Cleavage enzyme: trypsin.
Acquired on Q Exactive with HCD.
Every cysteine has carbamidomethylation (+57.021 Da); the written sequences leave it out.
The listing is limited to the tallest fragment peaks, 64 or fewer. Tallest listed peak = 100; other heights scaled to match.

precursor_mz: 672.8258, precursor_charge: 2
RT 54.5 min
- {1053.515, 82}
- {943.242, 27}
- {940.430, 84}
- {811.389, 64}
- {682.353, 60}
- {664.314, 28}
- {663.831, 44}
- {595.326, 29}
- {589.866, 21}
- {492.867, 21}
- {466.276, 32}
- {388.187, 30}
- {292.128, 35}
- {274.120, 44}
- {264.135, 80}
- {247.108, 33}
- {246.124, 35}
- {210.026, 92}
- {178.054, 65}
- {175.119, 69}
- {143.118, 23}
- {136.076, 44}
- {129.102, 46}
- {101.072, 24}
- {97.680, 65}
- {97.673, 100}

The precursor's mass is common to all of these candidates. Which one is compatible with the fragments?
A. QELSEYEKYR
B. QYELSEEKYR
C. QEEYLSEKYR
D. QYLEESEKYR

(D)

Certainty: 99%
Fragment annotation:
- 101.072: a1
- 136.076: Y immonium
- 175.119: y1
- 264.135: a2
- 274.120: b2-H2O
- 292.128: b2
- 388.187: b3-NH3
- 466.276: y3
- 595.326: y4
- 663.831: prec-H2O++
- 664.314: prec-NH3++
- 682.353: y5
- 811.389: y6
- 940.430: y7
- 1053.515: y8